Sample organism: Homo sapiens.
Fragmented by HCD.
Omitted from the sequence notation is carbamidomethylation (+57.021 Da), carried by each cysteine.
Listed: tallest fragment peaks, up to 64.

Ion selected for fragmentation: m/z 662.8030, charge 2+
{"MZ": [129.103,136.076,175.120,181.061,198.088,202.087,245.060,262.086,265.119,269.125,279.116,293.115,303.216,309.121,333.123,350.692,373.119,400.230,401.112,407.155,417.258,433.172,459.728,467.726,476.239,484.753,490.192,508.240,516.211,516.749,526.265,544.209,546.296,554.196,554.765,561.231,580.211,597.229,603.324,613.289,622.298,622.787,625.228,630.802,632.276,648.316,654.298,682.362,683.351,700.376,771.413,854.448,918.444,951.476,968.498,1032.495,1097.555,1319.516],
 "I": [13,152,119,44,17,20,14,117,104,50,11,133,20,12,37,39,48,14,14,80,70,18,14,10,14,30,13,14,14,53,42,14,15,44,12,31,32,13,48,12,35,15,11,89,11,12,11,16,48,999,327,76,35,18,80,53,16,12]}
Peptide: YENM[+15.9949]APGENKR (0.99)
Modifications: oxidation on M4 | Formula: C54H85N17O20S | Calculated mass: 1323.5877 Da | Precursor mass error: +2.8 ppm | Protein match: 26S proteasome non-ATPase regulatory subunit 2 (PSMD2, Q13200) | Order not fixed by the main ion series: Y1-E2
Explained peaks: y(6) = 700.376; y(7) = 771.413; immonium Y = 136.076; b(2) = 293.115; y(1) = 175.120; internal NM[+15.9949] = 262.086; a(2) = 265.119; prec-CH4SO²⁺ = 630.802; b(3) = 407.155; y(9)-CH4SO = 968.498; y(8)-CH4SO = 854.448; y(3) = 417.258; y(9) = 1032.495; y(9)²⁺ = 516.749; y(5) = 603.324; y(6)-NH3 = 683.351; b(4) = 554.196; internal PGENK = 526.265; y(6)²⁺ = 350.692; internal NM[+15.9949]A = 333.123; y(8) = 918.444; b(5)-CH4SO = 561.231; y(9)-CH4SO²⁺ = 484.753; y(2) = 303.216; y(6)-H2O = 682.362; y(4) = 546.296; y(3)-NH3 = 400.230; y(8)²⁺ = 459.728; y(9)-NH3²⁺ = 508.240; b(4)-CH4SO = 490.192; b(5) = 625.228; prec-NH3²⁺ = 654.298